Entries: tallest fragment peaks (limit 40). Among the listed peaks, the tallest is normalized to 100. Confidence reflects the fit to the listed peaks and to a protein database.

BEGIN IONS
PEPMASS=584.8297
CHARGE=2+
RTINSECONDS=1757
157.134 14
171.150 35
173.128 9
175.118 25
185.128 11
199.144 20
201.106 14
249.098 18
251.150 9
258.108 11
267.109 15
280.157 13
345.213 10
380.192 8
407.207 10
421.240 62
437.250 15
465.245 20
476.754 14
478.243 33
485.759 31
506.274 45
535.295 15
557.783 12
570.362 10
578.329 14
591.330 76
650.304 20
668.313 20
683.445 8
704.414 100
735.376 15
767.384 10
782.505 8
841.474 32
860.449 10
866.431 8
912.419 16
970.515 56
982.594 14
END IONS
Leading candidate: VVEHLIATMR
Estimated confidence: 99%
Other possibilities: -
Share of listed intensity explained: 69% | Stretches of unproven order: T8-M9
Peak assignments:
175.118,y1+
407.207,y3+
478.243,y4+
591.330,y5+
704.414,y6+
841.474,y7+
421.240,y7++
970.515,y8+
485.759,y8++
535.295,y9++
199.144,b2+
465.245,b4+
578.329,b5+
476.754,y8-H2O++
171.150,a2+
437.250,a4+
249.098,internal-EH-H2O
251.150,internal-HL
267.109,internal-EH
380.192,internal-EHL
Probable co-eluting peptide: AIEAVLPKPTK, charge 2, m/z 583.86; its peaks: b2+ 185.128, y3+ 345.213, y5+ 570.362, y6+ 683.445, y9+ 982.594

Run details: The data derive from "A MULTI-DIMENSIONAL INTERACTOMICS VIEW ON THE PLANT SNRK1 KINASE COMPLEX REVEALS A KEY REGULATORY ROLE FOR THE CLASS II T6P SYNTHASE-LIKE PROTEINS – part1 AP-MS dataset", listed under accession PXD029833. Sample from Arabidopsis thaliana. The peptides result from digestion with trypsin.